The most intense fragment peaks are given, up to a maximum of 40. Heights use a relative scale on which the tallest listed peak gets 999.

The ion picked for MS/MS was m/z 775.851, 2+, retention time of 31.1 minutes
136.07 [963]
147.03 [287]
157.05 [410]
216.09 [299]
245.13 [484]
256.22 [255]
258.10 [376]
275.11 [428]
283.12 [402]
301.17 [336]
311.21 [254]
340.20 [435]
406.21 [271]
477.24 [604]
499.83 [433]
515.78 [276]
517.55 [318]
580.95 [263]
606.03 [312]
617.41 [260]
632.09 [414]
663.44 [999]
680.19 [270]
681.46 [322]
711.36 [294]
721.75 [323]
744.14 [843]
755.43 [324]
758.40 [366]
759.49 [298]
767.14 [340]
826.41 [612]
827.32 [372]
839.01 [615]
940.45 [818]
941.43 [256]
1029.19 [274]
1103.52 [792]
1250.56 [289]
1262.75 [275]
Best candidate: VGGSFYNYGEAMQK
Estimated confidence: very high, 99%
Explained intensity: 49% | Protein match: Glucanase (cel9Q, Q0PRN4)
What each peak is:
* 663.44 = y6
* 136.07 = immonium Y
* 940.45 = y8
* 1103.52 = y9
* 826.41 = y7
* 477.24 = y4
* 275.11 = y2
* 157.05 = b2
* 283.12 = b4-H2O
* 827.32 = y7 13C
* 767.14 = precursor-H2O^2
* 301.17 = b4
* 1250.56 = y10
* 147.03 = y1
* 406.21 = y3
* 941.43 = y8 13C

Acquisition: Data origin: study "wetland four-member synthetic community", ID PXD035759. A four-species synthetic wetland community (cellulolytic fermenter, sulfate reducer, hydrogenotrophic and acetoclastic methanogens) was grown on cellulose for 7 days, with or without daily sulfate addition, to study cross-feeding and the response to sulfate intrusion. Recorded for this sample: organism: Ruminiclostridium cellulolyticum + Desulfovibrio vulgaris + Methanospirillum hungatei + Methanosaeta concilii; strain: H10 + Hildenborough + JF-1 + GP6; material: cells (quad-culture cell pellet); medium: modified VM medium with 10 g/L cellulose. Proteolysis: trypsin. Which instrument and fragmentation? LTQ Orbitrap Elite and HCD. Fragment tolerance: 0.5 m/z.